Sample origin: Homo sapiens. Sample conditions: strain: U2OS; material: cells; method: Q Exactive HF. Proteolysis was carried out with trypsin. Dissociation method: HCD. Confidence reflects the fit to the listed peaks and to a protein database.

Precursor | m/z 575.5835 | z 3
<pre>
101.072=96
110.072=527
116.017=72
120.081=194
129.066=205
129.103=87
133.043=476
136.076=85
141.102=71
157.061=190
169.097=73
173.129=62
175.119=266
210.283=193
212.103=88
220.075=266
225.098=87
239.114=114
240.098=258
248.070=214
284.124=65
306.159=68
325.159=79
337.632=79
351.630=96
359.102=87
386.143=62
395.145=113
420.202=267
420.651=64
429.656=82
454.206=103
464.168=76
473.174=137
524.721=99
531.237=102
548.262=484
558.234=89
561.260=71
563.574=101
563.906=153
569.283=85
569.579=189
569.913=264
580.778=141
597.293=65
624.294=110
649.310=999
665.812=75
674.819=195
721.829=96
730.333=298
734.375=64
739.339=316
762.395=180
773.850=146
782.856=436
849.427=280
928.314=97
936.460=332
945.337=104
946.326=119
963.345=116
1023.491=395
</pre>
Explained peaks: 175.119 [y1], 306.159 [y2], 420.202 [y3], 548.262 [y4], 649.310 [y5], 325.159 [y5^2], 762.395 [y6], 849.427 [y7], 936.460 [y8], 1023.491 [y9], 580.778 [y10^2], 624.294 [y11^2], 674.819 [y12^2], 739.339 [y13^2], 782.856 [y14^2], 248.070 [b2], 351.630 [b6^2], 395.145 [b7^2], 963.345 [b9], 531.237 [y4-NH3], 665.812 [y12-H2O^2], 730.333 [y13-H2O^2], 773.850 [y14-H2O^2], 359.102 [b3-H2O], 386.143 [b7-H2O^2], 429.656 [b8-H2O^2], 945.337 [b9-H2O], 473.174 [b9-H2O^2], 133.043 [a1], 220.075 [a2], 569.579 [precursor-H2O^3], 569.913 [precursor-NH3^3], 225.098 [internal SH], 101.072 [Imm-Q], 110.072 [Imm-H]
First choice: C[+57.0215]SETSHSSSLTQNMR (confident, 99%)
Modified residues: carbamidomethylation on C1; Mass error: +1.9 ppm; Share of listed intensity explained: 72%